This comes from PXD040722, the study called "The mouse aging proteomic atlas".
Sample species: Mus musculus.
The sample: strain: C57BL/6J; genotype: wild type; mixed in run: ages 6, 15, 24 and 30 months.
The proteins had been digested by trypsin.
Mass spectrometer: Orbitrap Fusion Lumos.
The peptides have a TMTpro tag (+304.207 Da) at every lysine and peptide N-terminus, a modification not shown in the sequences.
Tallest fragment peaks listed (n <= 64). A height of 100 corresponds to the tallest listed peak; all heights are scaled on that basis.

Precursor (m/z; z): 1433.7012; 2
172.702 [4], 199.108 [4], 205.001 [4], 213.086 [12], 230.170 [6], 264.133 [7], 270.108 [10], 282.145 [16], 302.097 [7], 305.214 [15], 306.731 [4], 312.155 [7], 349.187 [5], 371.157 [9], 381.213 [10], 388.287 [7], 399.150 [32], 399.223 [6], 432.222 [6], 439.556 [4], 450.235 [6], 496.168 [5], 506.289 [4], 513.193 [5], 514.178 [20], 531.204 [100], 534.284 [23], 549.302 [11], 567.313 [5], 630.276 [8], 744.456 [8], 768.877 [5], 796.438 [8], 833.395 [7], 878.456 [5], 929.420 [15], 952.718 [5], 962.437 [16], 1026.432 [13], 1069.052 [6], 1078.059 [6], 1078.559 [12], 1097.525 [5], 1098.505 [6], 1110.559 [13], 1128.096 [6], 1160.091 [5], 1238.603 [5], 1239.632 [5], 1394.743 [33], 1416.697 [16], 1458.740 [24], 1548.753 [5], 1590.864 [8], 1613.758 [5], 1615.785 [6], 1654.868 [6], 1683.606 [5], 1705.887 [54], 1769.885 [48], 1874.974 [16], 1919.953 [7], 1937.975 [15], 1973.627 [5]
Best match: GGDM[Oxidation]SEEKPVDPAPTTVPDGEN (probable)
Elemental formula: C108[13C]14H194N26[15N]4O46S | Precursor error: +1.5 ppm | Intensity explained: 69% | Cleavages seen: 8 of 21 | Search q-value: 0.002 | From protein: Thioredoxin-related transmembrane protein 2 (Tmx2, Q9D710) | Taxon: Mus musculus | Measured neutral mass: 2865.388 Da | Termini: one end was not made by the enzyme
Fragment assignments: 199.108: internal PT | 213.086: internal DP | 270.108: internal PDG | 302.097: y3-NH3+ | 305.214: intact tag | 312.155: internal PVD | 399.150: internal PDGE | 399.223: internal PTTV | 506.289: a3+ | 513.193: y5-H2O+ | 514.178: y5-NH3+ | 531.204: y5+ | 534.284: b3+ | 567.313: internal PAPTTV | 630.276: y6+ | 744.456: internal KPVD | 833.395: b6-CH4SO+ | 929.420: y9+ | 962.437: b7-CH4SO+ | 1026.432: b7+ | 1110.559: b16-NH3++ | 1160.091: b17-NH3++ | 1394.743: b8-CH4SO+ | 1458.740: b8+ | 1590.864: b10-CH4SO+ | 1654.868: b10+ | 1705.887: b11-CH4SO+ | 1769.885: b11+ | 1919.953: b13-H2O+ | 1937.975: b13+